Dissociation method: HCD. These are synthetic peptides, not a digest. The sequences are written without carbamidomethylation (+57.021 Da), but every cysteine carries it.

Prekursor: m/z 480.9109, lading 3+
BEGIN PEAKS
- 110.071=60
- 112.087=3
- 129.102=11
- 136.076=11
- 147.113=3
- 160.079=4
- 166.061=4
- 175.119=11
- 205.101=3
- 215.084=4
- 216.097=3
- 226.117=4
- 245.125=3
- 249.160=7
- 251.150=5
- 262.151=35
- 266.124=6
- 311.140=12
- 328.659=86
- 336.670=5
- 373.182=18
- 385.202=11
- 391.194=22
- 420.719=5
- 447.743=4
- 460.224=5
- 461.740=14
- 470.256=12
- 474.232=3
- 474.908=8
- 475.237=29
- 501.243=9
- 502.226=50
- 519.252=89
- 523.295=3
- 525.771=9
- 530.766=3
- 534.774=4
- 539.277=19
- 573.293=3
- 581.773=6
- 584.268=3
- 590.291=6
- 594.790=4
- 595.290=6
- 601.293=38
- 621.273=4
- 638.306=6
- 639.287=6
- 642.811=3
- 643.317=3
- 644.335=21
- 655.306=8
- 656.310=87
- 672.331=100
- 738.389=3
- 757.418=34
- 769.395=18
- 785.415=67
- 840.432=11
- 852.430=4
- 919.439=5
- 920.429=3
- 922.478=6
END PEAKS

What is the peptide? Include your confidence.
RTDEVAIHQESR 99%

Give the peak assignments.
y1 +R	175.119
y2 +S	262.151
y3 +E	391.194
y4 +Q	519.252
y5 +H	656.310
y5²⁺	328.659
y6 +I	769.395
y6²⁺	385.202
y7 +A	840.432
y7²⁺	420.719
y8²⁺ +V	470.256
y9²⁺ +E	534.774
y11²⁺ +TD	642.811
b3 +RTD	373.182
b4 +E	502.226
b5 +V	601.293
b6 +A	672.331
b6²⁺	336.670
b7 +I	785.415
b8 +H	922.478
b8²⁺	461.740
b9²⁺ +Q	525.771
b10²⁺ +E	590.291
y2-NH3	245.125
y4-H2O	501.243
y5-H2O	638.306
y5-NH3	639.287
b5-NH3	584.268
b6-NH3	655.306
b10-NH3²⁺	581.773
a4	474.232
a6	644.335
a7	757.418
precursor-H2O³⁺	474.908
precursor-NH3³⁺	475.237
internal IH	251.150
internal HQ	266.124
imm H	110.071
imm R-NH3	112.087
y11²⁺ iso1	643.317